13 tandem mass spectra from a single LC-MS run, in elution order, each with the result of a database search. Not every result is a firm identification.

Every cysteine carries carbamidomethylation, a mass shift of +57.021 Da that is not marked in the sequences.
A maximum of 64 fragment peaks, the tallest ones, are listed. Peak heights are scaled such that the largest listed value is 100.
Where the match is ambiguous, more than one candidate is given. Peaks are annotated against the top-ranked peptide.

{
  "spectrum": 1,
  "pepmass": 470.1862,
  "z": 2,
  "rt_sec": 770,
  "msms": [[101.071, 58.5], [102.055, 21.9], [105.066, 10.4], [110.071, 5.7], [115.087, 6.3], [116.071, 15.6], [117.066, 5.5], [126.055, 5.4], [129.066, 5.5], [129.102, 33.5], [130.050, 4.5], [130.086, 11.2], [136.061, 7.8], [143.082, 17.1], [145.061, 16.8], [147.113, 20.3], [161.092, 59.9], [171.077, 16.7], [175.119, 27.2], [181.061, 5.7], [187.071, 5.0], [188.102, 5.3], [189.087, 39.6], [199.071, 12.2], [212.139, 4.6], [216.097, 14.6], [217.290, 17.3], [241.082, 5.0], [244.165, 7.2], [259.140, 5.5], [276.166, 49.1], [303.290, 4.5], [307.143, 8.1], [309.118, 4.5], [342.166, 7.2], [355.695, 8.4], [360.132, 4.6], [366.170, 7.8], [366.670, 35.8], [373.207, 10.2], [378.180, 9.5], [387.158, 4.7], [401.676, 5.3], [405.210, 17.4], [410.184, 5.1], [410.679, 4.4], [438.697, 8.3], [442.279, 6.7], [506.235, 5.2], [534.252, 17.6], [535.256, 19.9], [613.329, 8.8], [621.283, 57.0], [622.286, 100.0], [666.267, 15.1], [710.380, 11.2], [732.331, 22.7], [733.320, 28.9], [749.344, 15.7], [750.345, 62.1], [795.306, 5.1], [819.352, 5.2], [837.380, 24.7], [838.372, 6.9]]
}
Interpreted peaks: 101.071 (immonium Q), 129.102 (y1-H2O), 102.055 (immonium E), 147.113 (y1), 145.061 (b2), 666.267 (y5), 130.086 (y1-NH3), 378.180 (y3), 307.143 (y2), 117.066 (a2), 506.235 (y4), 795.306 (y6)
Rank 1: SGECQACK
Estimated confidence: 90%
Not ruled out: none
Elemental formula: C34H58N12O15S2; Cleavages seen: 6 of 7
Further peaks fit a co-eluting peptide: TSQSEETR (2+), giving 175.119 (y1), 189.087 (b2), 276.166 (y2), 405.210 (y3), 534.252 (y4), 621.283 (y5), 749.344 (y6)

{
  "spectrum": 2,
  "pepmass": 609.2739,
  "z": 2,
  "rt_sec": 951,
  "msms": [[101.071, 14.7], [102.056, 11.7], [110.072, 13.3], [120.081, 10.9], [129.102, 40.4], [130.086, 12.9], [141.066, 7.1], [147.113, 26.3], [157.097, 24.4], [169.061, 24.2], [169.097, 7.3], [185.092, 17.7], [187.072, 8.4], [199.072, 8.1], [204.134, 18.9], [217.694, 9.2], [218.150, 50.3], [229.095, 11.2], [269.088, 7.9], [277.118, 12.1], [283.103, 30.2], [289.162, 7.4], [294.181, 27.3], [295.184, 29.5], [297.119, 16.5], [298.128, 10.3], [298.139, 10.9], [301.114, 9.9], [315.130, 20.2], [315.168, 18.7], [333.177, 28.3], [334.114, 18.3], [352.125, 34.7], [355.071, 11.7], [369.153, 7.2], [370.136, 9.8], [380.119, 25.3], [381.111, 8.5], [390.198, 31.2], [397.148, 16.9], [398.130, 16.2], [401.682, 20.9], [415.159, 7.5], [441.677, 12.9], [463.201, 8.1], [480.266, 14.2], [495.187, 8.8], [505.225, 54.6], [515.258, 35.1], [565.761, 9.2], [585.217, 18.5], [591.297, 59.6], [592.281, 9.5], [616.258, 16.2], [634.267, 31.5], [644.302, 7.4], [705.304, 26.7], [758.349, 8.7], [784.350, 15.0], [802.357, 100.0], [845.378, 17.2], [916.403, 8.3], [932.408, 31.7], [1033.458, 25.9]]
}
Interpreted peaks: 515.258 (y4), 932.408 (y8), 1033.458 (y9), 157.097 (a2), 185.092 (b2), 845.378 (y7), 102.056 (immonium E), 565.761 (y10^2), 758.349 (y6), 644.302 (y5), 289.162 (y2)
Rank 1: SPTSSNEPENR
Estimated confidence: 90%
Not ruled out: none
Elemental formula: C47H76N16O22; Cleavages seen: 8 of 10
Further peaks fit a co-eluting peptide: EGNNPAENGDAK (2+), giving 147.113 (y1), 187.072 (b2), 218.150 (y2), 301.114 (b3), 333.177 (y3), 390.198 (y4), 415.159 (b4)

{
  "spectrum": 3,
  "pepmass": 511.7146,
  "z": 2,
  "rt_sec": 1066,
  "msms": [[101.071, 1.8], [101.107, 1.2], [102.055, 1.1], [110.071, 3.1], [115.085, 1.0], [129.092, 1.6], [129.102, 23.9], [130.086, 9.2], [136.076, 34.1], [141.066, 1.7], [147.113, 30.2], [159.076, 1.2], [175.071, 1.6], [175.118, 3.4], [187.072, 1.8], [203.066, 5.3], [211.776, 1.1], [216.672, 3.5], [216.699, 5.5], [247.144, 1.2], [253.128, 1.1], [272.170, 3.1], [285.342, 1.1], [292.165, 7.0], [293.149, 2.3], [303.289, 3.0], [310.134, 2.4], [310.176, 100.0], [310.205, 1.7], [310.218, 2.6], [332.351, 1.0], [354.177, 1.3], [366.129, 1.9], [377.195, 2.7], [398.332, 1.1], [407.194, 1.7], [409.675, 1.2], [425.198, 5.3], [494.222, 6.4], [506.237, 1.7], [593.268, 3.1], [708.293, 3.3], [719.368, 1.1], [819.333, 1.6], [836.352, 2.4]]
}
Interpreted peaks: 175.118 (y1), 708.293 (y6), 593.268 (y5), 377.195 (y3), 836.352 (y7), 187.072 (b2), 101.071 (immonium Q), 506.237 (y4), 819.333 (y7-NH3), 409.675 (y7-H2O^2), 159.076 (a2), 102.055 (immonium E)
Rank 1: ADQDSEAMR
Estimated confidence: 90%
Not ruled out: none
Elemental formula: C38H63N13O18S; Cleavages seen: 6 of 8

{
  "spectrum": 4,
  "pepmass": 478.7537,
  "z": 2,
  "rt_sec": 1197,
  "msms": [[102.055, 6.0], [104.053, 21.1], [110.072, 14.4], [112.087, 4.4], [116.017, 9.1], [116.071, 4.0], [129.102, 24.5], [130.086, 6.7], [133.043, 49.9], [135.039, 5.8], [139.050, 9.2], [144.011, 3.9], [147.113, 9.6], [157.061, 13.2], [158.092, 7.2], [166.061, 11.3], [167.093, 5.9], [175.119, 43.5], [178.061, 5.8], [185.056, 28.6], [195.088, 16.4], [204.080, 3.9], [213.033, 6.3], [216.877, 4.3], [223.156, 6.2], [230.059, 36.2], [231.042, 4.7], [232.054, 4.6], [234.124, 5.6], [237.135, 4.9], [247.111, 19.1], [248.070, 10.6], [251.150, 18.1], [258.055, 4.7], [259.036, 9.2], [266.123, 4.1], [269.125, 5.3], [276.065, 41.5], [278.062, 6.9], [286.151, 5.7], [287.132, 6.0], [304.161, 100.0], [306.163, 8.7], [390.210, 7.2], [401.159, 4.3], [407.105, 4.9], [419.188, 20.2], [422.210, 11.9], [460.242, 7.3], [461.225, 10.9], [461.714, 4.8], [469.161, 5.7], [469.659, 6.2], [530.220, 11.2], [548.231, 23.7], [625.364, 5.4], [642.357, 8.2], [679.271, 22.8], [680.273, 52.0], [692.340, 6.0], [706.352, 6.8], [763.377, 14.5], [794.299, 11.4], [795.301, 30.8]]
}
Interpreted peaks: 129.102 (y1-H2O), 104.053 (immonium M), 251.150 (b2), 110.072 (immonium H), 422.210 (y7^2), 147.113 (y1), 642.357 (y6-CH4SO), 390.210 (y7-CH4SO^2), 706.352 (y6), 130.086 (y1-NH3), 223.156 (a2)
Rank 1: IHLM[Oxidation]QNGK
Estimated confidence: 90%
Not ruled out: none
Elemental formula: C40H69N13O12S; Cleavages seen: 3 of 7
Further peaks fit a co-eluting peptide: CDMEDER (2+), giving 175.119 (y1), 276.065 (b2), 304.161 (y2), 407.105 (b3), 419.188 (y3), 548.231 (y4), 679.271 (y5), 794.299 (y6)

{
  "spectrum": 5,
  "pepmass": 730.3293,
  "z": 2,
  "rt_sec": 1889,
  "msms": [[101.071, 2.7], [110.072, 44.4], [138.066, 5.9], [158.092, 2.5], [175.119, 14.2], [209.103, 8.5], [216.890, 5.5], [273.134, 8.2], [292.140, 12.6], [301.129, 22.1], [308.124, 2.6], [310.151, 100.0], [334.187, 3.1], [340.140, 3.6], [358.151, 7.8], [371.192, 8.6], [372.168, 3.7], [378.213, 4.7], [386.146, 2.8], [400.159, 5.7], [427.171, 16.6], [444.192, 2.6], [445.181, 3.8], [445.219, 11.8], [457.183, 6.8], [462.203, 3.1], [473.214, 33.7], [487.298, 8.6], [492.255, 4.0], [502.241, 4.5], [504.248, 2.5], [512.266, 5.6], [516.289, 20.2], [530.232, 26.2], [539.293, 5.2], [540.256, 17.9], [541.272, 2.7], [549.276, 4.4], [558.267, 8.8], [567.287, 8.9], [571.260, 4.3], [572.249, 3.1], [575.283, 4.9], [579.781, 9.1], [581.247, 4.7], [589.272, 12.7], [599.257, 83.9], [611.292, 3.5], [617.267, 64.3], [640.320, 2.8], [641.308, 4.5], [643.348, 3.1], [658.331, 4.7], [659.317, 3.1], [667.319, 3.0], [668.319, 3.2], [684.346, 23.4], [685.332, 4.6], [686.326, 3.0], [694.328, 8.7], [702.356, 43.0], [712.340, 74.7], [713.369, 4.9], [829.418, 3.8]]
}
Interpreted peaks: 175.119 (y1), 579.781 (y11^2), 571.260 (y11-NH3^2), 829.418 (y8), 643.348 (y6), 158.092 (y1-NH3)
Rank 1: ADDPTMGEGPDKAR
Estimated confidence: 90%
Not ruled out: none
Elemental formula: C58H94N18O24S; Cleavages seen: 4 of 13

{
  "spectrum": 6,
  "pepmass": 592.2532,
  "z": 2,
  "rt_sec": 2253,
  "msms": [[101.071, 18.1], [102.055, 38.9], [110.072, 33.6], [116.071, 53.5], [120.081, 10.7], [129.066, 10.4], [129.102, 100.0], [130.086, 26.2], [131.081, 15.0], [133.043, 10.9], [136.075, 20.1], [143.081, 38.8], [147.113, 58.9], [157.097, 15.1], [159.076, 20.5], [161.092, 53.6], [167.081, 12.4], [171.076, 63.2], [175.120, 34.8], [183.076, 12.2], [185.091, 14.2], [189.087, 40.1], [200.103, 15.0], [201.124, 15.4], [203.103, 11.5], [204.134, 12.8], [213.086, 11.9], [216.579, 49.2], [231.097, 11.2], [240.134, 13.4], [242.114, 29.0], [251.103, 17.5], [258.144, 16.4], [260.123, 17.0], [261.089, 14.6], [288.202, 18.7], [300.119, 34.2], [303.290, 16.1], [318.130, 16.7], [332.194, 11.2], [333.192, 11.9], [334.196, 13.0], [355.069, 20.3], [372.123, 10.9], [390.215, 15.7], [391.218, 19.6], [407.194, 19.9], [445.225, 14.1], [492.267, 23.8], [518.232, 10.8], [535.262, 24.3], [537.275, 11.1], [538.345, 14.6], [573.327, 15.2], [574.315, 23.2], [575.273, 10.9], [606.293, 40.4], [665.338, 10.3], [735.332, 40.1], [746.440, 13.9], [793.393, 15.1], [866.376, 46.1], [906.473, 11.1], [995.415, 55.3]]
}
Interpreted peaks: 129.102 (y1-H2O), 171.076 (b2-H2O), 147.113 (y1), 995.415 (y8), 161.092 (a2), 866.376 (y7), 606.293 (y5), 735.332 (y6), 189.087 (b2), 102.055 (immonium E), 300.119 (b3-H2O), 130.086 (y1-NH3), 535.262 (y4), 407.194 (y3), 101.071 (immonium Q), 318.130 (b3), 258.144 (y2-H2O), 518.232 (y4-NH3)
Rank 1: STEMEAQMEK
Estimated confidence: 99%
Not ruled out: none
Elemental formula: C46H78N12O20S2; Cleavages seen: 7 of 9

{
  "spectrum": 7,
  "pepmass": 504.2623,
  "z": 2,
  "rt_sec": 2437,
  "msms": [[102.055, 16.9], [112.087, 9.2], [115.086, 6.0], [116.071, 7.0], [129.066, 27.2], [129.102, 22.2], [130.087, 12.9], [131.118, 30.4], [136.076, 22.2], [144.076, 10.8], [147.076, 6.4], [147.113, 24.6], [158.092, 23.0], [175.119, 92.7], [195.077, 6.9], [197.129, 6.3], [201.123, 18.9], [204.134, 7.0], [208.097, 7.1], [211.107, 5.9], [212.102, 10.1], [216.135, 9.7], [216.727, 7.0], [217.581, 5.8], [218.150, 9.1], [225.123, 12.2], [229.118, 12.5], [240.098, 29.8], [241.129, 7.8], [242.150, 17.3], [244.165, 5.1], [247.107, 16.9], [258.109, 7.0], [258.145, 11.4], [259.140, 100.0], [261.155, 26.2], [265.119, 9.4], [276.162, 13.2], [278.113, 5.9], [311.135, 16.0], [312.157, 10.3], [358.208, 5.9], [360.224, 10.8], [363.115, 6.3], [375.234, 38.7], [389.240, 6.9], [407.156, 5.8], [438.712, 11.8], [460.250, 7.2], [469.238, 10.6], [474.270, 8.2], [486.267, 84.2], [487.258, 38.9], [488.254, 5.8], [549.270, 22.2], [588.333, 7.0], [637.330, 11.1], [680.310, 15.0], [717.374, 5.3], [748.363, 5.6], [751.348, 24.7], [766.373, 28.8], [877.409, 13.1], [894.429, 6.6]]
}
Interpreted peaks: 766.373 (y7), 261.155 (y3), 147.113 (y1), 129.102 (y1-H2O), 136.076 (immonium Y), 242.150 (b2), 102.055 (immonium E), 877.409 (y8-NH3), 130.087 (y1-NH3), 225.123 (b2-NH3), 438.712 (y8-H2O^2), 637.330 (y6), 360.224 (y4), 474.270 (y5), 204.134 (y2), 894.429 (y8), 407.156 (internal-EYN), 748.363 (y7-H2O)
Rank 1: LQEYNVGGK
Estimated confidence: 99%
Not ruled out: none
Elemental formula: C44H70N12O15; Cleavages seen: 8 of 8
Further peaks fit a co-eluting peptide: EQAMCLEK (2+), giving 258.109 (b2), 389.240 (y3), 549.270 (y4), 680.310 (y5), 751.348 (y6)

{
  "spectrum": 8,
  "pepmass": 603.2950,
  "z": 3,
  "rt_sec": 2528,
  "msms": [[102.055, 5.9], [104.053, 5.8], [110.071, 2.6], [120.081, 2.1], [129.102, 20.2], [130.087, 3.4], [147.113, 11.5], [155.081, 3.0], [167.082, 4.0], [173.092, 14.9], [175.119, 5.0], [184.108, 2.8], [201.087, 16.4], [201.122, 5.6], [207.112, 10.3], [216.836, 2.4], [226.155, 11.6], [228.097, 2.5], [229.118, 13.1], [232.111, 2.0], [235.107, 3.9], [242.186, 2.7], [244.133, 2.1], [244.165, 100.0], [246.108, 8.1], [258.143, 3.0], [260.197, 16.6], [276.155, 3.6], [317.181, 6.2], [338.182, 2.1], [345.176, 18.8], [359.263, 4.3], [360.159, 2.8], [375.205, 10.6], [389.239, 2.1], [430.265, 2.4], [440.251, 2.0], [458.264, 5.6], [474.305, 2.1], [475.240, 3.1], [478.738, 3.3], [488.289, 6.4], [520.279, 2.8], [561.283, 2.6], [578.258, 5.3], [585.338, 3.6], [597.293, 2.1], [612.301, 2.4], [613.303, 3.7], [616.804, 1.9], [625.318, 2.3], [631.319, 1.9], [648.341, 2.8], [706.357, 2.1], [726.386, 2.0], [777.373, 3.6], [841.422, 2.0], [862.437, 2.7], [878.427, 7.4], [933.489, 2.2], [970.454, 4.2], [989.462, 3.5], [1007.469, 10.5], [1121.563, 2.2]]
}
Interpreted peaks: 129.102 (y1-H2O), 147.113 (y1), 102.055 (immonium E), 104.053 (immonium M), 578.258 (y5), 130.087 (y1-NH3), 862.437 (y8), 561.283 (y11^2), 625.318 (y12^2), 1121.563 (y11), 933.489 (y9), 706.357 (y6), 597.293 (precursor-H2O^3), 232.111 (a2), 616.804 (y12-NH3^2)
Rank 1: QMAEVQSTAGVKPSCSK
Estimated confidence: 90%
Not ruled out: none
Elemental formula: C73H126N22O27S2; Cleavages seen: 7 of 16
Further peaks fit a co-eluting peptide: AEETEQMIEK (2+), giving 201.087 (b2), 276.155 (y2), 389.239 (y3), 520.279 (y4), 648.341 (y5), 878.427 (y7), 1007.469 (y8)

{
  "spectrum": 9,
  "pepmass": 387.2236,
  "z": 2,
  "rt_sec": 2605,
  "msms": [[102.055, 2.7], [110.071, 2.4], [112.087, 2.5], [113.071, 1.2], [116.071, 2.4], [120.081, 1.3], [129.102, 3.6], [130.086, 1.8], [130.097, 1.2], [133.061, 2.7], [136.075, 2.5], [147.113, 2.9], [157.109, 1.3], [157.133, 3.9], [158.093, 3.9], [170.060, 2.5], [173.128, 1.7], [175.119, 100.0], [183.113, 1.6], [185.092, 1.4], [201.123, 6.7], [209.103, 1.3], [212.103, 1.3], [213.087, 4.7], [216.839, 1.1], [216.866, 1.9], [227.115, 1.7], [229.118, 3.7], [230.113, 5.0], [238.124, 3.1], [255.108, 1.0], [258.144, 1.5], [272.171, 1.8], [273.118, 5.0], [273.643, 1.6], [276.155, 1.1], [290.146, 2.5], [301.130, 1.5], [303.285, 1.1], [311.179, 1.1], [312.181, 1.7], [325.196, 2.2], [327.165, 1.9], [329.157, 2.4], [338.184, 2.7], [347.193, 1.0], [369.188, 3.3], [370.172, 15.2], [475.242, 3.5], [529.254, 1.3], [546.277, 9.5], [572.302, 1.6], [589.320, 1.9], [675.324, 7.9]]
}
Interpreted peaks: 157.133 (a2), 129.102 (y1-H2O), 147.113 (y1), 102.055 (immonium E), 589.320 (y5), 130.086 (y1-NH3), 572.302 (y5-NH3), 258.144 (y2-H2O), 276.155 (y2), 347.193 (y3)
Rank 1: ALEIAEK
Estimated confidence: 75%
Not ruled out: none

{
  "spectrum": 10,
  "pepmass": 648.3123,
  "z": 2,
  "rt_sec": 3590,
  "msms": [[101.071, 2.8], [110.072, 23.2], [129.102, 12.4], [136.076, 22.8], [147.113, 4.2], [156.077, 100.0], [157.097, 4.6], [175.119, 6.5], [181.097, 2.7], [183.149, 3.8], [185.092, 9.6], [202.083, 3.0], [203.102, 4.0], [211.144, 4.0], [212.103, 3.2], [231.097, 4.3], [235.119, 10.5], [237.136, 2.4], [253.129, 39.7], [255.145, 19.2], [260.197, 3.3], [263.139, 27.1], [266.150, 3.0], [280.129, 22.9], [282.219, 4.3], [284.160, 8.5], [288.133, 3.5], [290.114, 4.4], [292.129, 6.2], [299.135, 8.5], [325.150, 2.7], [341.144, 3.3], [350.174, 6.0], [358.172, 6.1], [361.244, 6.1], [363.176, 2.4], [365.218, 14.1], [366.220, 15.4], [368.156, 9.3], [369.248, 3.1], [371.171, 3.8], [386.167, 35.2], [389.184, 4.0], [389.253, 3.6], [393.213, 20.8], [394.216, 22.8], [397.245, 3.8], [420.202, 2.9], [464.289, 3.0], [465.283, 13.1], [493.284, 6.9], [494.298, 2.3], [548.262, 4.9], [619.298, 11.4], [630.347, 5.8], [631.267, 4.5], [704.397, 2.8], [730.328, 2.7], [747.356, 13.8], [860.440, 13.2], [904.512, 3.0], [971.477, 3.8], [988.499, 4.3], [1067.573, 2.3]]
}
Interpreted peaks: 280.129 (a3), 136.076 (immonium Y), 747.356 (y6), 860.440 (y7), 619.298 (y5), 175.119 (y1), 548.262 (y4), 290.114 (b3-H2O), 988.499 (y8), 971.477 (y8-NH3), 420.202 (y3), 101.071 (immonium Q), 730.328 (y6-NH3)
Rank 1: GSYQLQAQMNR
Estimated confidence: 99%
Not ruled out: none
Elemental formula: C53H86N18O18S; Cleavages seen: 7 of 10

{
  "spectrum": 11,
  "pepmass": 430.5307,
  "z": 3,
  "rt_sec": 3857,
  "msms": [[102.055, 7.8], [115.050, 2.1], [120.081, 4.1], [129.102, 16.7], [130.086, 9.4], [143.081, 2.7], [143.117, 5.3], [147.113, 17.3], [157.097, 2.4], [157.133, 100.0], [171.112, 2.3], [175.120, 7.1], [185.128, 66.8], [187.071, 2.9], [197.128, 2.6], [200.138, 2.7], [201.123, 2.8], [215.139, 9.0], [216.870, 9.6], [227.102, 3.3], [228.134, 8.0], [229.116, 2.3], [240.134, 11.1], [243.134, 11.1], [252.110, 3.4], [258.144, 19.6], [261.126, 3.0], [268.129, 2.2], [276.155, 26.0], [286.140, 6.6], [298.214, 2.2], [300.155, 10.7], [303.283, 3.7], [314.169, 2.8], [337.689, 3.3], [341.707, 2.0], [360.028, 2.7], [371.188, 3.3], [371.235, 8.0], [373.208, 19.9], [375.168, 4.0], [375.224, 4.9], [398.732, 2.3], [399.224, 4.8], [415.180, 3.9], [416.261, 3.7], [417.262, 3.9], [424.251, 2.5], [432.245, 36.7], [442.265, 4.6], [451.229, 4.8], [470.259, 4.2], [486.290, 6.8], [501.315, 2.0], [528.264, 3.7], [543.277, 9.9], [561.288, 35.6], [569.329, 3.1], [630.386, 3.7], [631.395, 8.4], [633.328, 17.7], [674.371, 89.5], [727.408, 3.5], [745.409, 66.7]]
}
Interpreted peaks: 102.055 (immonium E), 175.120 (y1), 451.229 (y3), 120.081 (immonium F), 252.110 (b2)
Rank 1: NHSLEEEFER
Estimated confidence: 45%
Not ruled out: none
Further peaks fit a co-eluting peptide: LALEGVEK (2+), giving 147.113 (y1), 185.128 (b2), 276.155 (y2), 298.214 (b3), 375.224 (y3), 432.245 (y4), 561.288 (y5), 674.371 (y6), 745.409 (y7)

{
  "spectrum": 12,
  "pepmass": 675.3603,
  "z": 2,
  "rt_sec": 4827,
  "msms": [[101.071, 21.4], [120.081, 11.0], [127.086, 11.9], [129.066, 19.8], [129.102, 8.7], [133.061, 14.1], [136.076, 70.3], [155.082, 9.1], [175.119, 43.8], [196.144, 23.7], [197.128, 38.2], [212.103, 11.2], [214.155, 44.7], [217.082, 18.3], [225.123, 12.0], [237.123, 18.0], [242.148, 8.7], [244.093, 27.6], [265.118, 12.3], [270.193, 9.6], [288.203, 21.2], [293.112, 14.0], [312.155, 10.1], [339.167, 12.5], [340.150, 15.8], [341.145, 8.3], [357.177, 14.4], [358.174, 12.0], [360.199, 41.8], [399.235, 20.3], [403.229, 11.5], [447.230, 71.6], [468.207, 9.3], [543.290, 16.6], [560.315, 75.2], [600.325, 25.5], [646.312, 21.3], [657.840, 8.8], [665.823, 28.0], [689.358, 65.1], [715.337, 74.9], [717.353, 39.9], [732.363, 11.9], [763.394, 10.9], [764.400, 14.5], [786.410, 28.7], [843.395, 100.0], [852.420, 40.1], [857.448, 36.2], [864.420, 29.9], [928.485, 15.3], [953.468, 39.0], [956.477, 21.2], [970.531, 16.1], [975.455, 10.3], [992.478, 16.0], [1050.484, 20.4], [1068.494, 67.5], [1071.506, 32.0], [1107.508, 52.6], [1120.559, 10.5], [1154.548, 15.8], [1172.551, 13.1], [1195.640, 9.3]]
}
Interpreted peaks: 175.119 (y1), 857.448 (y9), 786.410 (y8), 288.203 (y2), 970.531 (y10), 732.363 (b9-H2O), 127.086 (a2), 212.103 (b3), 1195.640 (y13), 155.082 (b2)
Rank 1: GPGPALAGEPAGSLR
Estimated confidence: 90%
Not ruled out: none
Elemental formula: C58H96N18O19; Cleavages seen: 7 of 14
Further peaks fit a co-eluting peptide: RIEGSGDQIDTYELSGGAR (3+), giving 270.193 (b2), 360.199 (y4), 399.235 (b3), 447.230 (y5), 543.290 (b5), 560.315 (y6), 689.358 (y7), 715.337 (b7), 843.395 (b8), 852.420 (y8), 953.468 (y9), 956.477 (b9), 1068.494 (y10), 1071.506 (b10), 1172.551 (b11)

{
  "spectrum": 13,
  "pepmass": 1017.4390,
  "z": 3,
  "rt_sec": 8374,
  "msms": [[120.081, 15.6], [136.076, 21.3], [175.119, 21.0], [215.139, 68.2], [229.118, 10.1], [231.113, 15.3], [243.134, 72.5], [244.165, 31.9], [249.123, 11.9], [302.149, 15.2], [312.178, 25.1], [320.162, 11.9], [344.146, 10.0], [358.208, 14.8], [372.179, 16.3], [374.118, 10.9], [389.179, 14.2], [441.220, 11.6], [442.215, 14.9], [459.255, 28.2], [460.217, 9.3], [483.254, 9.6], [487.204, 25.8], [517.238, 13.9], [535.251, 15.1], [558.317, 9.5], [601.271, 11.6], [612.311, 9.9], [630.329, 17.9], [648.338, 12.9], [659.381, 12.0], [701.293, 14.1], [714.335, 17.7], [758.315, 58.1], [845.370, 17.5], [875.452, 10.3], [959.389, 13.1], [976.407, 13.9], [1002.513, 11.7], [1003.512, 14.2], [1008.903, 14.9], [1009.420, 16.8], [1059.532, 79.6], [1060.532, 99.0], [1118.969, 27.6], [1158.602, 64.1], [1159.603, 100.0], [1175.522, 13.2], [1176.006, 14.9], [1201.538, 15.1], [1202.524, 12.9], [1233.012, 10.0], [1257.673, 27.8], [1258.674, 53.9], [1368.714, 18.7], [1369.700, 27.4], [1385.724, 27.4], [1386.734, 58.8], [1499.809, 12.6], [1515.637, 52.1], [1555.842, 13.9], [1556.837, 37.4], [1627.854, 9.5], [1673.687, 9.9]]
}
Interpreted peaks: 243.134 (b2), 215.139 (a2), 758.315 (y12^2), 1515.637 (y12), 1118.969 (y19^2), 487.204 (b4), 312.178 (y2), 136.076 (immonium Y), 175.119 (y1), 714.335 (y5), 845.370 (y6), 372.179 (b3), 1201.538 (y9), 701.293 (b6), 976.407 (y7), 1175.522 (y20^2), 959.389 (y16^2), 320.162 (internal-GYV), 601.271 (y9^2), 441.220 (y3), 374.118 (internal-EED), 344.146 (internal-EDV), 1233.012 (y21^2), 1673.687 (y14)
Rank 1: LEEDVDLGYVEDGTPCGPQMMCLEHR
Estimated confidence: 99%
Not ruled out: none
Elemental formula: C126H196N34O46S4; Cleavages seen: 16 of 25

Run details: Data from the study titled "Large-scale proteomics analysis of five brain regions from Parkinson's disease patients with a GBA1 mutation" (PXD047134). The origin of the sample is Homo sapiens. Sample details: material: brain tissue; clinical group: idiopathic Parkinson's disease. The peptides result from digestion with trypsin. Fragmentation was carried out by HCD, with Q Exactive HF as the instrument.